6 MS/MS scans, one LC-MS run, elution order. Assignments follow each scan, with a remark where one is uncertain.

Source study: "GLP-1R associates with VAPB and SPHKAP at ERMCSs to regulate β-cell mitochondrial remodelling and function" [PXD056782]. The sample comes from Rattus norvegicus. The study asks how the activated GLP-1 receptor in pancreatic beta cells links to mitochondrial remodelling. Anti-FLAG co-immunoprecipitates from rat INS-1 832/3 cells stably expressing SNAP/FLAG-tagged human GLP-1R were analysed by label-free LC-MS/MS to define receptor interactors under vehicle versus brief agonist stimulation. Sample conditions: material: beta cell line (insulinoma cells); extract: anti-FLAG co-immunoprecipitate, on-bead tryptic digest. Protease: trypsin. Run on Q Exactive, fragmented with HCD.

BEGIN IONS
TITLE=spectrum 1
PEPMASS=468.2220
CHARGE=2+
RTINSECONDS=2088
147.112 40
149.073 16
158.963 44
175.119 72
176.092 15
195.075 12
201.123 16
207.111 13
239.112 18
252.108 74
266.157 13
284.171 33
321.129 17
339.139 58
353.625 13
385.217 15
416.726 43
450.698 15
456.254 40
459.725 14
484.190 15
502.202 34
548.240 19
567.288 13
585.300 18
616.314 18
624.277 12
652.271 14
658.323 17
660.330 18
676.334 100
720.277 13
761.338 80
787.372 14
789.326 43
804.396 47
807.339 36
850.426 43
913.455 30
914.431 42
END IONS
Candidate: MQGLEAHK plus a sodium ion in place of a proton (+21.982 Da), site not determined
Confidence in the match: high
Species: Rattus norvegicus; Neutral mass: 934.429 Da
Assignments:
  147.112 y1
  284.171 y2
  676.334 y6
  804.396 y7
  652.271 b6
  789.326 b7
  658.323 y6-18
  787.372 y7-17
  624.277 a6
  761.338 a7

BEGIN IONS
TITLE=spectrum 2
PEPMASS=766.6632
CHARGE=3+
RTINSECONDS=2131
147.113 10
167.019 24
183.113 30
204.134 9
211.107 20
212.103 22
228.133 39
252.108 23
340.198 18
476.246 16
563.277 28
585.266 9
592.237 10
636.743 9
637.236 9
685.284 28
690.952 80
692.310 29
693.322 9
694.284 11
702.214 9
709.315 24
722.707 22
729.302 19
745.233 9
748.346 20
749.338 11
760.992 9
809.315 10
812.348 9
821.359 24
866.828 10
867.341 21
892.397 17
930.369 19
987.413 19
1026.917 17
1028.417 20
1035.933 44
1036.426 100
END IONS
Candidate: LNPNKDNDGASEEAEESGSQGK and a sodium ion in place of a proton (+21.982 Da), position not fixed by the fragments
Confidence in the match: high
Species: Rattus norvegicus; Neutral mass: 2296.968 Da
Assignments:
  147.113 y1
  204.134 y2
  476.246 y5
  563.277 y6
  692.310 y7
  821.359 y8
  892.397 y9
  694.284 y14^2
  930.369 y18^2
  987.413 y19^2
  1035.933 y20^2
  690.952 y20^3
  228.133 b2
  685.284 y14-18^2
  1026.917 y20-18^2
  211.107 b2-17
  760.992 prec-17^3
  340.198 internal PNK
  1036.426 y20^2 M+1

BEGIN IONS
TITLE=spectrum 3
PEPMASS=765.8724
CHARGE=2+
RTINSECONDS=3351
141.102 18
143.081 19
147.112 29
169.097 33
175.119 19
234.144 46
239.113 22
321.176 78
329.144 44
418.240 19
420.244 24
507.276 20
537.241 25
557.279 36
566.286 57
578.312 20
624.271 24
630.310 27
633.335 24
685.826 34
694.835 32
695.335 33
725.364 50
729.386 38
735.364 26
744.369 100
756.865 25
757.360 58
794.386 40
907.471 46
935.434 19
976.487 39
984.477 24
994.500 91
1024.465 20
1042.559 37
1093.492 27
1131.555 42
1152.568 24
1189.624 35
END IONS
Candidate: (carb)-VEGAHSLSEASVSSK
Confidence in the match: high
Cleavages seen: 13 of 14; Species: Rattus norvegicus; Neutral mass: 1529.730 Da
Assignments:
  147.112 y1
  234.144 y2
  321.176 y3
  420.244 y4
  507.276 y5
  578.312 y6
  794.386 y8
  907.471 y9
  994.500 y10
  1131.555 y11
  566.286 y11^2
  630.310 y13^2
  694.835 y14^2
  143.081 b1
  329.144 b3
  537.241 b5
  624.271 b6
  1024.465 b10
  976.487 y10-18
  557.279 y11-18^2
  685.826 y14-18^2
  1093.492 b11-18
  756.865 prec-18^2
  757.360 prec-17^2
  695.335 y14^2 M+1

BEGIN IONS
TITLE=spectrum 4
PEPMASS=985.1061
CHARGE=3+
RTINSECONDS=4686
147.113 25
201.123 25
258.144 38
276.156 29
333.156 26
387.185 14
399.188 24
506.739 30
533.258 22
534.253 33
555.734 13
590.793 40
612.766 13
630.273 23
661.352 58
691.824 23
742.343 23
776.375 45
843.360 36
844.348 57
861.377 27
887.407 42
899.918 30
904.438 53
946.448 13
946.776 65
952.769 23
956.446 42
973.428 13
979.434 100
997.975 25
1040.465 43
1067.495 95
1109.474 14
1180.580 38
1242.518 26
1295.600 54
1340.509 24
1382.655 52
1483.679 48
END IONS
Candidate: EKEEKESDDKPEIEDVGSDEEEEEK isolated at M+2
Confidence in the match: very low
Neutral mass: 2952.296 Da (M+2 peak)
Assignments:
  147.113 y1
  276.156 y2
  258.144 b2
  387.185 b3
  979.434 b17^2
  843.360 b7-17

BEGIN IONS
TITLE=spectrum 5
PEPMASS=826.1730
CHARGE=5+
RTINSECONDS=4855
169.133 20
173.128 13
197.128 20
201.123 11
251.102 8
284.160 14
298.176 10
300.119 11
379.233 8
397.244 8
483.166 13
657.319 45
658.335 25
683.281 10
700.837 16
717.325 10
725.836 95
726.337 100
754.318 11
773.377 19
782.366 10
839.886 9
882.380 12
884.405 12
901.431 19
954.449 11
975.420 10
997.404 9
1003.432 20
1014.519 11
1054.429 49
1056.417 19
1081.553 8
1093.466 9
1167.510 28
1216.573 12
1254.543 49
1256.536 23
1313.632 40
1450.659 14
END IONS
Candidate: QS(ph)PDHPTVGAGMLHITENGPTEVDYSPSDIQDSSLSHK
Confidence in the match: very low
Competing matches: QSPDHPT(ph)VGAGMLHITENGPTEVDYSPSDIQDSSLSHK, very low; QSPDHPTVGAGMLHITENGPT(ph)EVDYSPSDIQDSSLSHK, very low; QSPDHPTVGAGMLHIT(ph)ENGPTEVDYSPSDIQDSSLSHK, very low
Neutral mass: 4125.829 Da
Assignments for the leading candidate:
  773.377 y7
  901.431 y8
  1014.519 y9
  1216.573 y11
  1313.632 y12
  657.319 y12^2
  700.837 y13^2
  782.366 y14^2
  839.886 y15^2
  884.405 y8-17
  1003.432 b19-17^2
  1450.659 b28-98^2
  298.176 internal PTV
  300.119 internal PSD

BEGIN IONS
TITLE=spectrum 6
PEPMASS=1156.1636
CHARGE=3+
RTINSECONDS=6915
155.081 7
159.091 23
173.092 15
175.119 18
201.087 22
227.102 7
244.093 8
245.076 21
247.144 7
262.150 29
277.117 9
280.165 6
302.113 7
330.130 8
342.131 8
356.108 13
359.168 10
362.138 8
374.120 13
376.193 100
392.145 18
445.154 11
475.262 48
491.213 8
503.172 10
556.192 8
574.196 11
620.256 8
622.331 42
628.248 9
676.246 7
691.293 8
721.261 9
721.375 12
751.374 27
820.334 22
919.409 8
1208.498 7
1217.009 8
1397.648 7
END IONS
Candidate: AEEDEFVVLACDGIWDVM(ox)SN(deam)EELCEFVNSR isolated at M+1
Confidence in the match: low
Competing matches: AEEDEFVVLACDGIWDVM(ox)SNEELCEFVNSR isolated at M+2, very low
Species: Rattus norvegicus; Neutral mass: 3465.469 Da (M+1 peak)
Assignments for the leading candidate:
  175.119 y1
  262.150 y2
  376.193 y3
  475.262 y4
  622.331 y5
  751.374 y6
  201.087 b2
  330.130 b3
  445.154 b4
  574.196 b5
  721.261 b6
  820.334 b7
  919.409 b8
  359.168 y3-17
  1208.498 y21-18^2
  556.192 b5-18
  173.092 a2
  245.076 internal ED
  247.144 internal FV
  277.117 internal EF
  302.113 internal WD
  356.108 internal EED-18
  362.138 internal DVM(ox)
  374.120 internal EED
  392.145 internal DEF
  491.213 internal DEFV
  159.091 W immonium